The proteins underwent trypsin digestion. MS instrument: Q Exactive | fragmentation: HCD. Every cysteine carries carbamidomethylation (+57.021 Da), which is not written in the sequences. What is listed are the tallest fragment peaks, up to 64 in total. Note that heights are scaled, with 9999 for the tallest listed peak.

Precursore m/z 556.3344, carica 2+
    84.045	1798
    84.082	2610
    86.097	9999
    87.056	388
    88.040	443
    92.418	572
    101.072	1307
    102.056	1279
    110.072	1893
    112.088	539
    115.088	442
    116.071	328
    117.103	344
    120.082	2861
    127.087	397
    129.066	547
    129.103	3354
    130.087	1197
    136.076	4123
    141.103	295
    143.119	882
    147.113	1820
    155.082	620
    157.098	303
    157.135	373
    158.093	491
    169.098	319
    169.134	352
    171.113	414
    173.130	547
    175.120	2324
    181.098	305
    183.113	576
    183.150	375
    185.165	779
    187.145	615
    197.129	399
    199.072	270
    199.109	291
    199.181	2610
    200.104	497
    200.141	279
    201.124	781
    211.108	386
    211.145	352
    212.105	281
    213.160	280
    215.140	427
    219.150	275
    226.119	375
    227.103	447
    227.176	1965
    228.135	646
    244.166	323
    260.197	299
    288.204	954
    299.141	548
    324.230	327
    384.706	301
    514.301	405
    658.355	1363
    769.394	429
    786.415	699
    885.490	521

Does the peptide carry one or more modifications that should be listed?
No, nothing to report.

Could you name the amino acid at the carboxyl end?
That is arginine (R).

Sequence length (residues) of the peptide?
It has 10 residues.

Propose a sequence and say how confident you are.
{"LLVQGSPELR": 0.99}

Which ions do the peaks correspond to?
  86.097 immonium L/I
  199.181 a2
  175.120 y1
  227.176 b2
  84.045 immonium E-H2O
  658.355 y6
  101.072 immonium Q
  102.056 immonium E
  288.204 y2
  786.415 y7
  112.088 immonium R-NH3
  885.490 y8
  158.093 y1-NH3
  769.394 y7-NH3
  514.301 y4
  384.706 y7-H2O++

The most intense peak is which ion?
The peak at m/z 86.097 is the ion immonium L/I, which here means the immonium ion of leucine or isoleucine.